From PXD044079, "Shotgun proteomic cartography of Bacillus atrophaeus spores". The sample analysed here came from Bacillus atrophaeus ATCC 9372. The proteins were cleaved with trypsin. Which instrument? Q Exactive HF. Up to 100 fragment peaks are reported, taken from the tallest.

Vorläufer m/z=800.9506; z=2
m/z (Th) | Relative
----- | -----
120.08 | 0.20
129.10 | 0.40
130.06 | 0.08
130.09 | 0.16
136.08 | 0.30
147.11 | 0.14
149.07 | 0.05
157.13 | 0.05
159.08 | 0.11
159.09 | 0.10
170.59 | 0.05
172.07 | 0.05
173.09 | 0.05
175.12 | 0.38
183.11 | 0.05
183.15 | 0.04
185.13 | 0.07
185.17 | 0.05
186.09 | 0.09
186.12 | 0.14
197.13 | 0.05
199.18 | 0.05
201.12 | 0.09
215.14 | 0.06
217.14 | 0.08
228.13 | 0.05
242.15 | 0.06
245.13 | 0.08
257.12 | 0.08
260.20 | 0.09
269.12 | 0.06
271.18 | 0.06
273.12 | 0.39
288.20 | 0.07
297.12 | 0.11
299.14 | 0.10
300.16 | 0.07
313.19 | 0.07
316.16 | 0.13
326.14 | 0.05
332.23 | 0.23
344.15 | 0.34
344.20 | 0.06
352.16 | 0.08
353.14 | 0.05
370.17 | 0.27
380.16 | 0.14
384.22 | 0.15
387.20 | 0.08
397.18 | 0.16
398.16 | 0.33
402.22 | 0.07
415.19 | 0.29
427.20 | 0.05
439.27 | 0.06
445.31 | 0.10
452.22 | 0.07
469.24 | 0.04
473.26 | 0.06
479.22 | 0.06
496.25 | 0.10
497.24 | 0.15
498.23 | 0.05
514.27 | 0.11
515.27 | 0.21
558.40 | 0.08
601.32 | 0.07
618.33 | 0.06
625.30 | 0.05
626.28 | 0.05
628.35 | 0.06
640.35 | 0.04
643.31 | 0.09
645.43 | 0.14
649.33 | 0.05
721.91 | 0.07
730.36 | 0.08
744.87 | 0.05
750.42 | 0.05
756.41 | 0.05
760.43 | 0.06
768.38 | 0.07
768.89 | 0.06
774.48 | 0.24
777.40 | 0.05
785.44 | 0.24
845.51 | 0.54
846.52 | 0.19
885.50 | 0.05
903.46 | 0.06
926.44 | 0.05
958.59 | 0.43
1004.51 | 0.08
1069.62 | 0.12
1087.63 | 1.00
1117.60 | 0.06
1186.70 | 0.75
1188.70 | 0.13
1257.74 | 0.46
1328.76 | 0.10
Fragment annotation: 129.10 [y1-H2O+], 130.09 [y1-NH3+], 147.11 [y1+], 157.13 [internal LA-CO], 159.08 [b2+], 172.07 [internal GN], 183.11 [internal SL-H2O], 185.13 [internal LA], 186.09 [internal NA], 186.12 [internal GK], 201.12 [internal SL], 242.15 [internal AAV], 257.12 [internal NAA], 273.12 [b3+], 300.16 [internal AVE], 316.16 [a4+], 326.14 [b4-H2O+], 332.23 [y3+], 344.15 [b4+], 387.20 [a5+], 397.18 [b5-H2O+], 398.16 [b5-NH3+], 415.19 [b5+], 445.31 [y4+], 496.25 [b6-H2O+], 497.24 [b6-NH3+], 558.40 [y5+], 626.28 [b7-NH3+], 643.31 [b7+], 645.43 [y6+], 721.91 [y14++], 845.51 [y8+], 958.59 [y9+], 1069.62 [y10-H2O+], 1087.63 [y10+], 1186.70 [y11+], 1257.74 [y12+]
Ranked matches:
* TGNAAVELAESLLGKK - firm, 99%
Chemical formula: C69H121N19O24; Mass error: +2.2 ppm; Explained intensity: 57%; Neutral mass: 1599.887 Da